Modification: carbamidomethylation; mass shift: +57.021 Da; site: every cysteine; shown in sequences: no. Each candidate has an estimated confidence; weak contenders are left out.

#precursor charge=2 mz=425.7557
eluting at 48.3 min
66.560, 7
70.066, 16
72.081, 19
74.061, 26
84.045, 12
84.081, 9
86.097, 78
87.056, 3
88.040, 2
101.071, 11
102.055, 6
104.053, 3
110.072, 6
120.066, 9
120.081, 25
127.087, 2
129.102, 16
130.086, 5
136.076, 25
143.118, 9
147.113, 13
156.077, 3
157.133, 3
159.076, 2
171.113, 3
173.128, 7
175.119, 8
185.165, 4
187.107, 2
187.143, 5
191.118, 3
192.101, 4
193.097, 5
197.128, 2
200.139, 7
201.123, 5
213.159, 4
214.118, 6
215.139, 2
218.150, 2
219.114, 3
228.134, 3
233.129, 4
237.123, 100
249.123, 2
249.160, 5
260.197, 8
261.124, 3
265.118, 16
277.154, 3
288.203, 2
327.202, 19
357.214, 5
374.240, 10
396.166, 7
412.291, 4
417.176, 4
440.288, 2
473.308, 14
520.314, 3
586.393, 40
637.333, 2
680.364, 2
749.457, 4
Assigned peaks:
- y1, 147.113
- y2, 260.197
- y3, 374.240
- y4, 473.308
- y5, 586.393
- y6, 749.457
- b2, 265.118
- y1-H2O, 129.102
- y1-NH3, 130.086
- y3-NH3, 357.214
- a1, 74.061
- a2, 237.123
- int LV-CO, 185.165
- int NI-CO, 200.139
- int LV, 213.159
- int VN, 214.118
- int NI, 228.134
- int YL-CO, 249.160
- int YL, 277.154
- int LVN, 327.202
- int LVNI, 440.288
- V immonium, 72.081
- K-NH3 immonium, 84.081
- L/I immonium, 86.097
- N immonium, 87.056
- Y immonium, 136.076
Top hit: TYLVNIK (99%)
PTMs: none
Elemental formula: C40H67N9O11
Theoretical neutral mass: 849.4960 Da
Error: +1.0 ppm
Protein match: Uncharacterized protein (GL50803_0022543, A8BCJ6)
Protein positions: 522-528
Protein's organism: Giardia intestinalis
Neutral mass: 849.497 Da
Order taken from the database: none

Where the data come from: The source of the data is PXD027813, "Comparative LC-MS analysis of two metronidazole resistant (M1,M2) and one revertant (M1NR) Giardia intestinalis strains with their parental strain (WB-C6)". The sample was obtained from Giardia lamblia ATCC 50803. The sample: material: trophozoite cells; medium: TYI-S-33; strain: WB-C6; genotype: parental, metronidazole sensitive. The proteins were cleaved with trypsin. Instrument = Q Exactive Plus; fragmentation = HCD.